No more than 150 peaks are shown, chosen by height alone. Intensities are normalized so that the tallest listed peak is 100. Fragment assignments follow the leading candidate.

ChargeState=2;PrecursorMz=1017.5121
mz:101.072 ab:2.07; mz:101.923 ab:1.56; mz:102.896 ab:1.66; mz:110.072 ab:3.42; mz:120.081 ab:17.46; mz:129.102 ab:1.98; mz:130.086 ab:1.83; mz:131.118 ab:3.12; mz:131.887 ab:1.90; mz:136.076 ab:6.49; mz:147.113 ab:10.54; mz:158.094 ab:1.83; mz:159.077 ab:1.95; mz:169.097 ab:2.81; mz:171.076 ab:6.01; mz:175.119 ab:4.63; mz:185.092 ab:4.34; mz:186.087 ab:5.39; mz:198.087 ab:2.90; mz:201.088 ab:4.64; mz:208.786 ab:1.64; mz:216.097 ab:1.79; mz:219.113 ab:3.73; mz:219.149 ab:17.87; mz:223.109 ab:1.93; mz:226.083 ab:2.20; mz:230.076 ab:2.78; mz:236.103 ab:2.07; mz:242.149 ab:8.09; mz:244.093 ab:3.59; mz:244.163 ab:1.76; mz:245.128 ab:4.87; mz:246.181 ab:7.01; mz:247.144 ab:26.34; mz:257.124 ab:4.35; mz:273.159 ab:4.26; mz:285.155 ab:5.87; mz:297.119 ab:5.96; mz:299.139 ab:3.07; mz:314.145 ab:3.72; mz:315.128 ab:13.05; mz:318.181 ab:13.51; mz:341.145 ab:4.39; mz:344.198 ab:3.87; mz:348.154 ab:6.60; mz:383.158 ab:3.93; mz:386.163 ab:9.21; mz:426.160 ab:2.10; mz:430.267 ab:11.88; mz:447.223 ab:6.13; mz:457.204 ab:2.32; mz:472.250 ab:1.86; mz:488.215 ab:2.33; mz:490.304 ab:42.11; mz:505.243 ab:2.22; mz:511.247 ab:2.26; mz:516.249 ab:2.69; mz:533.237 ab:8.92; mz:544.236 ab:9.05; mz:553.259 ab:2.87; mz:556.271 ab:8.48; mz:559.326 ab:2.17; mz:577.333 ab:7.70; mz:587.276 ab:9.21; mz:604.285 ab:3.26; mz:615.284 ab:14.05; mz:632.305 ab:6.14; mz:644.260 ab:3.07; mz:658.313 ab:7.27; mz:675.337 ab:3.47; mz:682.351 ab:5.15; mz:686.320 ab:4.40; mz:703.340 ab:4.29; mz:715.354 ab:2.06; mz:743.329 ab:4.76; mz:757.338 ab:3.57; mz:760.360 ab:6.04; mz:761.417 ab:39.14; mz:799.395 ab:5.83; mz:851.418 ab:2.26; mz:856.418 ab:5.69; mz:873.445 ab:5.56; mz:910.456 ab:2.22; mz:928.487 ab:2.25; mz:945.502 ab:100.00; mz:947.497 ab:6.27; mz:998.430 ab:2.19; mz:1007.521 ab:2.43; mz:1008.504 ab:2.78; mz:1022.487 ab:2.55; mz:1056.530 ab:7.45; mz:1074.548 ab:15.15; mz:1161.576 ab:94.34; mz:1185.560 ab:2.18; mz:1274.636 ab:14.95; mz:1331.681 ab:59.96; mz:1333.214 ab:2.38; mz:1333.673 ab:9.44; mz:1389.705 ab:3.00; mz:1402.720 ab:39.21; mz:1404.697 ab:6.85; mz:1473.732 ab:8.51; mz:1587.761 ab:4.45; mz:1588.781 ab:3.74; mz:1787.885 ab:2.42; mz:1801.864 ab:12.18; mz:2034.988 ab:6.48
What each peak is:
y1 +K	147.113
y2 +V	246.181
y4 +PF	490.304
y5 +S	577.333
y7 +PS	761.417
y9 +PS	945.502
y10 +E	1074.548
y11 +S	1161.576
y13 +GI	1331.681
y14 +A	1402.720
y18	1787.885
b2 +VF	247.144
b3 +A	318.181
b4 +E	447.223
b6 +NA	632.305
b7 +A	703.340
b8 +G	760.360
b9 +I	873.445
y1-H2O	129.102
y1-NH3	130.086
y5-H2O	559.326
y10-H2O	1056.530
b5-NH3	544.236
b8-NH3	743.329
b9-NH3	856.418
a2	219.149
precursor-H2O^2+	1008.504
int NA-CO	158.094
int PS	185.092
int NA	186.087
int AE	201.088
int EN-CO	216.097
int FA	219.113
int EN-H2O	226.083
int AGI	242.149
int EN	244.093
int PF	245.128
int NAA	257.124
int AEN-H2O	297.119
int NAAG	314.145
int AEN	315.128
int PFV	344.198
int FAE	348.154
int AENA	386.163
int PSPSSP	553.259
imm. F	120.081
Interpretation: VFAENAAGISEPSPSSPFVK 99%
Mass error: -0.5 ppm
Matched intensity: 70%
Backbone bonds with an ion: 14 of 19
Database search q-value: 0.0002
Species: Danio rerio
Measured neutral mass: 2033.010 Da
Stretches of unproven order: V1-F2, N5-A6, P12-S13, P14-S15, P17-F18

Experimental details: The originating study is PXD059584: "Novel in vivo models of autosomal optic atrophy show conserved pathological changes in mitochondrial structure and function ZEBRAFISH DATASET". The sample is from Danio rerio. Conditions of this sample: material: larval heads. Protein cleavage by trypsin. What were the spectra measured on? Q Exactive. Fragments with a clear isotope pattern were recalculated as singly charged ions.